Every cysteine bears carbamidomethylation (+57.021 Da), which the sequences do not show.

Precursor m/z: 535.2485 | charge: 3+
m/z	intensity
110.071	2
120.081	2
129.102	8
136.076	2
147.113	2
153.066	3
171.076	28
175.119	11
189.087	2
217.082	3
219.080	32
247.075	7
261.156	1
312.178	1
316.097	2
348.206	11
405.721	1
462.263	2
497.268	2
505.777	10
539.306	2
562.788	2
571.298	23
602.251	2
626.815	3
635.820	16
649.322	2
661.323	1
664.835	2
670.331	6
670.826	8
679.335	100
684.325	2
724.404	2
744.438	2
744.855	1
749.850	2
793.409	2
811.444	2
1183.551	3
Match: DMSEMSIDRNIHR
Confidence in the match: 0.99
Theoretical neutral mass: 1602.7243 Da
Precursor error: -0.4 ppm
Share of listed intensity explained: 79%
Backbone bonds with an ion: 11 of 12
Precursor neutral mass: 1602.724 Da
Order taken from the database: N10-I11
Marked peaks: imm H 110.071, y1 175.119, internal-SE-28 189.087, internal-SE 217.082, a2 219.080, b2 247.075, y2 312.178, b3-18 316.097, y5^2 348.206, y6^2 405.721, y7^2 462.263, y8-17^2 497.268, y8^2 505.777, y4 539.306, y9-17^2 562.788, y9^2 571.298, y10-18^2 626.815, y10^2 635.820, y11-18^2 670.331, y11-17^2 670.826, y11^2 679.335, y12^2 744.855, y6-17 793.409

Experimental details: Recorded for this sample: run type: standard. The experiment used HCD for fragmentation. Material: synthetic peptides.